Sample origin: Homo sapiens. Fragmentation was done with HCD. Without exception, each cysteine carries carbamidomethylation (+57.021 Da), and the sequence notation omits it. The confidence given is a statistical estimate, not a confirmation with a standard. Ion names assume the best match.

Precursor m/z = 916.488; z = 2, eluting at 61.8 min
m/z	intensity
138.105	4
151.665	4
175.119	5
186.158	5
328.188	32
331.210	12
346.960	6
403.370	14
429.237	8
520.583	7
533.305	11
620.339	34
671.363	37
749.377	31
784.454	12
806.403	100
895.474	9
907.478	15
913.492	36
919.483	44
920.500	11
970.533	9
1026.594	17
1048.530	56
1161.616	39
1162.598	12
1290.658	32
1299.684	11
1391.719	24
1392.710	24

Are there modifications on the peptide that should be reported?
No, there is none to report.

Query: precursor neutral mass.
1830.961 Da. Working: subtract the proton mass 1.00728 from the m/z, then multiply by 2.

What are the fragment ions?
175.119 [y1], 328.188 [b3], 331.210 [y3], 429.237 [int. DVLT], 533.305 [y5], 620.339 [y6], 671.363 [b6], 749.377 [y7], 784.454 [b7], 806.403 [y8], 895.474 [b8-18], 907.478 [precursor-18^2], 913.492 [b8], 919.483 [y9], 1048.530 [y10], 1161.616 [y11], 1290.658 [y12], 1299.684 [b12], 1391.719 [y13]

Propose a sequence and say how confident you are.
IDVLTELELGESTTGVR (confidence 99%)

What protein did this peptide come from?
Protein kinase C-binding protein NELL2 (NELL2, Q99435), residues 30 to 46.